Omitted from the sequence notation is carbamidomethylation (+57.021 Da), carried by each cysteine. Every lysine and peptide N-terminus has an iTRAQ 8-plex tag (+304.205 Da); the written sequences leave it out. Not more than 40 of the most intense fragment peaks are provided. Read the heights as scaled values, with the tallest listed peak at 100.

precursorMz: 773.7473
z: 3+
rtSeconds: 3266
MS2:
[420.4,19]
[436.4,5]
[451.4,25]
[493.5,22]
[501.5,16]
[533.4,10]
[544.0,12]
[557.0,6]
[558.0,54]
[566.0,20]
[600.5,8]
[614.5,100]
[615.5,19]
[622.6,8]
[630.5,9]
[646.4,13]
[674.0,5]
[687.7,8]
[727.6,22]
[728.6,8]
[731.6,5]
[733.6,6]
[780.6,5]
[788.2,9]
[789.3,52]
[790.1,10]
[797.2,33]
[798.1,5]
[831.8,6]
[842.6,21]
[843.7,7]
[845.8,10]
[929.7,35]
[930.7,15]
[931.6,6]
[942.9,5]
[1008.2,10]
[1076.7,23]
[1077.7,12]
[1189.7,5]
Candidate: DLISH(+15.99)DELFSDIYK
Confidence: 0.70
Alternative assignments: anything else [0.30]
Neutral mass: 2318.220 Da
Identified fragments: y1+ +K 451.4 | y2+ +Y 614.5 | y3+ +I 727.6 | y4+ +D 842.6 | y5+ +S 929.7 | y6+ +F 1076.7 | y7+ +L 1189.7 | b1+ +D 420.4 | b2+ +L 533.4 | b3+ +I 646.4 | b4+ +S 733.6 | b6++ +H(+15.99)D 501.5 | b7++ +E 566.0 | b8++ +L 622.6 | b11++ +FSD 797.2 | b7-H2O++ 557.0 | b11-H2O++ 788.2 | y2+ 13C 615.5 | y3+ 13C 728.6 | y4+ 13C 843.7 | y5+ 13C 930.7 | y6+ 13C 1077.7

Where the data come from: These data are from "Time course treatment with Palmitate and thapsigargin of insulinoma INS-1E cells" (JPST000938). The biological source of the sample is Rattus rattus. Conditions of this sample: material: INS-1E insulinoma cells; strain: INS-1E. Proteins were digested with trypsin. Instrument: LTQ Orbitrap Velos; fragmentation: CID. Fragment masses are of low resolution, good to about 0.5 m/z.